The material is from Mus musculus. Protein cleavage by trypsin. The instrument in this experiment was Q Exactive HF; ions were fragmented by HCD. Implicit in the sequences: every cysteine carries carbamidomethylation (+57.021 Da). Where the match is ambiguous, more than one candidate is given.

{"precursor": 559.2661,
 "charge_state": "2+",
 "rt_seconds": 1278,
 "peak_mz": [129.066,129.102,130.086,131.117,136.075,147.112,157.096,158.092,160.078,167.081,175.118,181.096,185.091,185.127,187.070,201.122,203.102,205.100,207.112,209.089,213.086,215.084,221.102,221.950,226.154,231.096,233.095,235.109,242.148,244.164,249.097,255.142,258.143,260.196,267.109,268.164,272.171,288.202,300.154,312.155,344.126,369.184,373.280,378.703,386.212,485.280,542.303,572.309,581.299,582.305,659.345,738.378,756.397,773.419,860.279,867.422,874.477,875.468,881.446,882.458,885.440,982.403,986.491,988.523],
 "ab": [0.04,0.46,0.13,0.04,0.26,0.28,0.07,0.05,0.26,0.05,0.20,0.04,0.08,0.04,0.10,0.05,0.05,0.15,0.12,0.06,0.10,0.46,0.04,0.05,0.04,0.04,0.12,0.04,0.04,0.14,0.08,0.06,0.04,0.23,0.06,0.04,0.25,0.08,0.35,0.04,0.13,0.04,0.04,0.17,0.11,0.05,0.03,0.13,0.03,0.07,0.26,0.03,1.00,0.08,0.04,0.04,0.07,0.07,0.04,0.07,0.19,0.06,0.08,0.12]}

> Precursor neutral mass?
Result 1116.518 Da; calc: (m/z − 1.00728) × 2.

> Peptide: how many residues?
10 amino acid residues.

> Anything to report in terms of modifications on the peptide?
No, nothing to report.

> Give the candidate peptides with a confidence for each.
MTEPSSVNPR
Posterior probability: 99%
Lower-ranked matches: nothing close

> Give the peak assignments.
- 157.096: int. PS-CO
- 158.092: y1-NH3
- 167.081: int. PS-H2O
- 175.118: y1
- 185.091: int. PS
- 203.102: int. TE-CO
- 205.100: a2
- 213.086: int. TE-H2O
- 215.084: b2-H2O
- 231.096: int. TE
- 233.095: b2
- 255.142: y2-NH3
- 272.171: y2
- 344.126: b3-H2O
- 369.184: y3-NH3
- 378.703: y7++
- 386.212: y3
- 485.280: y4
- 572.309: y5
- 659.345: y6
- 756.397: y7
- 867.422: y8-H2O
- 885.440: y8
- 986.491: y9

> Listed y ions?
y1, y2, y3, y4, y5, y6, y7, y8 and y9.

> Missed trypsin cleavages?
No.

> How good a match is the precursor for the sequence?
The error is -5.1 ppm relative to the theoretical m/z of 559.2690.

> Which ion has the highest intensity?
The ion observed at m/z 756.397 is y7. It represents the last 7 residues (PSSVNPR), charge 1+.